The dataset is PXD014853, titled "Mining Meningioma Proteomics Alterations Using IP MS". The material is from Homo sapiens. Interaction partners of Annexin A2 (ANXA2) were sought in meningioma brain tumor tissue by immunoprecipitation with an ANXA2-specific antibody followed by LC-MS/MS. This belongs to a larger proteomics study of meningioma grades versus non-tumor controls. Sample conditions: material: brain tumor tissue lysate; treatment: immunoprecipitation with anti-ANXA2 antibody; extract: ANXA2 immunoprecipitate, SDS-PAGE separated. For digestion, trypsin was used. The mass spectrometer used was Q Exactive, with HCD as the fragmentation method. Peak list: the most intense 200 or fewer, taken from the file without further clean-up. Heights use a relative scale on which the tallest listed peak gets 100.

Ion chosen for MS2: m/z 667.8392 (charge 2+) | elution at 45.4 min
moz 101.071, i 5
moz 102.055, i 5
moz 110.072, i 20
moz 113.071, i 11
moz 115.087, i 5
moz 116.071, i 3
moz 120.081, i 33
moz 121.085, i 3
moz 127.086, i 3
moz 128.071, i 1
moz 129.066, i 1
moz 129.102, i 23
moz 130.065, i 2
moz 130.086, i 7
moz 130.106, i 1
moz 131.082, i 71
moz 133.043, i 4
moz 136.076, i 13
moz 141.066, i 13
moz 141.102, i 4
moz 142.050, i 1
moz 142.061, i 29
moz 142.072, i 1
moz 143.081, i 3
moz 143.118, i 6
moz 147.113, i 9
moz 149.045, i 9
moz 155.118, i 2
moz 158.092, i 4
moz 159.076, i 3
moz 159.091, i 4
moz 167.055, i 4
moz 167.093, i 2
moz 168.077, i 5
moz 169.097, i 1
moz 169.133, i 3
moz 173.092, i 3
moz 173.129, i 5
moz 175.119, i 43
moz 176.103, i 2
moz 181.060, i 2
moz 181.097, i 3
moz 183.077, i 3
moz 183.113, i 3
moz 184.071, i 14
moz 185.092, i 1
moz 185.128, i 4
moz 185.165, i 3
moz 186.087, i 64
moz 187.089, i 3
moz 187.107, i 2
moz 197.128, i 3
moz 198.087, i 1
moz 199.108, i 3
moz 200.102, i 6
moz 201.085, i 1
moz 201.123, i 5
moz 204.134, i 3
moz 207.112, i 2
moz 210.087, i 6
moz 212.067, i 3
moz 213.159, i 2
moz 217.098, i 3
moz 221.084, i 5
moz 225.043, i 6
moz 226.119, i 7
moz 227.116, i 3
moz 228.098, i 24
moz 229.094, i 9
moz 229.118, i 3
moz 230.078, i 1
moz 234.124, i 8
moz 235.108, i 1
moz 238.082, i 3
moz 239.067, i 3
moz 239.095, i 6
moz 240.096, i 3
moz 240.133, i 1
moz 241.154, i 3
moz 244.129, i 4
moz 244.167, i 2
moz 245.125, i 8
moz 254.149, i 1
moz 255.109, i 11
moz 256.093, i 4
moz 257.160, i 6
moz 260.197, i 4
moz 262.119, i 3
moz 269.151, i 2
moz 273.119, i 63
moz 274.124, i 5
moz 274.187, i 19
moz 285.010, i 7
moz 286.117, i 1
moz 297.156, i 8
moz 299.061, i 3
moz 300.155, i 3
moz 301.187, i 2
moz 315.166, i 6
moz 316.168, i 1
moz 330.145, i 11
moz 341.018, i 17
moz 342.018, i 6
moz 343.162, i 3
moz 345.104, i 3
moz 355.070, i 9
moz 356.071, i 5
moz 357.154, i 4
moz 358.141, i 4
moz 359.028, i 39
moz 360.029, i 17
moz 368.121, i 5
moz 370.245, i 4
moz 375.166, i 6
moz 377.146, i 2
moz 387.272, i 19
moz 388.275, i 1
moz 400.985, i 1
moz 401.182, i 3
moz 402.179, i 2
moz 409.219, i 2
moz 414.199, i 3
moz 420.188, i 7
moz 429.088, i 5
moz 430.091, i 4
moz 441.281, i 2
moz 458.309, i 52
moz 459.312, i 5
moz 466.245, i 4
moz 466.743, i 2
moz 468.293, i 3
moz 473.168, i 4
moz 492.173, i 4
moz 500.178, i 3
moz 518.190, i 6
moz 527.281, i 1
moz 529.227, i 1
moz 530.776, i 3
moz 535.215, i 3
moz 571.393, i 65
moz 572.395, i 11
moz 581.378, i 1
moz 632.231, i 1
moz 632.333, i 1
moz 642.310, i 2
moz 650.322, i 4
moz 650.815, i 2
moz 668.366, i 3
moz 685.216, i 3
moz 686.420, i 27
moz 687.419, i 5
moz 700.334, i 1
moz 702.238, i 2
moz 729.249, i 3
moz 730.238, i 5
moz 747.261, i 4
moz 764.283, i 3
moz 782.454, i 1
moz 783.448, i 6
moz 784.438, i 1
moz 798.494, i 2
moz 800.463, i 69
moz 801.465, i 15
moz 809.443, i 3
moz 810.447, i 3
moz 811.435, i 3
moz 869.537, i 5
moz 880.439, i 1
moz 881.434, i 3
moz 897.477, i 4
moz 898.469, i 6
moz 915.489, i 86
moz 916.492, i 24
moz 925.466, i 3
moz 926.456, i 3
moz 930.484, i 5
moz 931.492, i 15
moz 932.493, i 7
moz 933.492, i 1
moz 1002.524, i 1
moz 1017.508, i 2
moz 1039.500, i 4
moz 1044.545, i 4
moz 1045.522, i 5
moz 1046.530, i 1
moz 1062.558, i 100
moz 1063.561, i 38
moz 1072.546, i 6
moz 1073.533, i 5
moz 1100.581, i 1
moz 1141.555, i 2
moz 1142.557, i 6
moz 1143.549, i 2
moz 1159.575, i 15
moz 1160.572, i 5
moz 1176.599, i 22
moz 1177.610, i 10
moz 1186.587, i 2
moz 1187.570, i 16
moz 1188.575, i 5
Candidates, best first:
#1 [Carbamidomethyl]-TNFDNDIALVR [more likely than not, 75%]
#2 another sequence or form [less likely, 25%]
Neutral mass: 1333.664 Da
Assignments: 175.119 -> y1 | 274.187 -> y2 | 387.272 -> y3 | 458.309 -> y4 | 571.393 -> y5 | 686.420 -> y6 | 800.463 -> y7 | 915.489 -> y8 | 1062.558 -> y9 | 1176.599 -> y10 | 159.076 -> b1 | 273.119 -> b2 | 420.188 -> b3 | 535.215 -> b4 | 764.283 -> b6 | 158.092 -> y1-NH3 | 257.160 -> y2-NH3 | 370.245 -> y3-NH3 | 441.281 -> y4-NH3 | 782.454 -> y7-H2O | 897.477 -> y8-H2O | 898.469 -> y8-NH3 | 1044.545 -> y9-H2O | 1045.522 -> y9-NH3 | 1159.575 -> y10-NH3 | 255.109 -> b2-H2O | 256.093 -> b2-NH3 | 402.179 -> b3-H2O | 518.190 -> b4-NH3 | 632.231 -> b5-NH3 | 747.261 -> b6-NH3 | 1142.557 -> b10-H2O | 131.082 -> a1 | 245.125 -> a2 | 185.128 -> internal IA | 185.165 -> internal LV-CO | 201.123 -> internal DI-CO | 213.159 -> internal LV | 229.118 -> internal DI | 230.078 -> internal DN | 234.124 -> internal NF-CO | 262.119 -> internal NF | 300.155 -> internal DIA | 343.162 -> internal NDI | 345.104 -> internal DND | 377.146 -> internal NFD | 414.199 -> internal NDIA | 492.173 -> internal FDND | 120.081 -> imm F | 121.085 -> imm F isotope | 274.124 -> b2 isotope | 388.275 -> y3 isotope | 459.312 -> y4 isotope | 572.395 -> y5 isotope | 687.419 -> y6 isotope | 801.465 -> y7 isotope | 916.492 -> y8 isotope | 1046.530 -> y9-NH3 isotope | 1063.561 -> y9 isotope | 1160.572 -> y10-NH3 isotope | 1177.610 -> y10 isotope